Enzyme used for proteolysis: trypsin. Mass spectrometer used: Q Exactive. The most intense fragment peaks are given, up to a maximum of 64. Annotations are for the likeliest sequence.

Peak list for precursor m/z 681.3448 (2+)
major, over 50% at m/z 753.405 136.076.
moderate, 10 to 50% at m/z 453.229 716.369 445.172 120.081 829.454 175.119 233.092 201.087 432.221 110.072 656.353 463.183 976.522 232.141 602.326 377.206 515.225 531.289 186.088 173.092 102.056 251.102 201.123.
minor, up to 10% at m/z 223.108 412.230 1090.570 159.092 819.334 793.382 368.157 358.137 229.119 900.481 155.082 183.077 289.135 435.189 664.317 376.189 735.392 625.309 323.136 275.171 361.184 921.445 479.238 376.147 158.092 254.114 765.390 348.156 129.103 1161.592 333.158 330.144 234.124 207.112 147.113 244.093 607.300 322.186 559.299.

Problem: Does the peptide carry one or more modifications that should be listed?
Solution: Negative.

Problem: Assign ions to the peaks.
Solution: a1 (102.056), immonium F (120.081), y1-NH3 (158.092), a2 (173.092), y1 (175.119), b2-H2O (183.077), b2 (201.087), y2 (232.141), b3-H2O (254.114), int(ANF) (333.158), y3 (361.184), b4-H2O (368.157), y4 (432.221), b5-H2O (515.225), y5 (531.289), y6 (602.326), y7 (716.369), y8 (829.454), y9 (976.522), y10 (1090.570), y11 (1161.592)

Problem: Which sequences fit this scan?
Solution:
  EAANFLNAVAEGR, very strong, 99%

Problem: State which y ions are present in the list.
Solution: y1, y2, y3, y4, y5, y6, y7, y8, y9, y10 and y11.

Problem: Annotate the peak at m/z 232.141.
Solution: The peak at m/z 232.141 comes from y2, that is, the last 2 residues (GR), charge 1+.

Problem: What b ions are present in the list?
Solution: b2.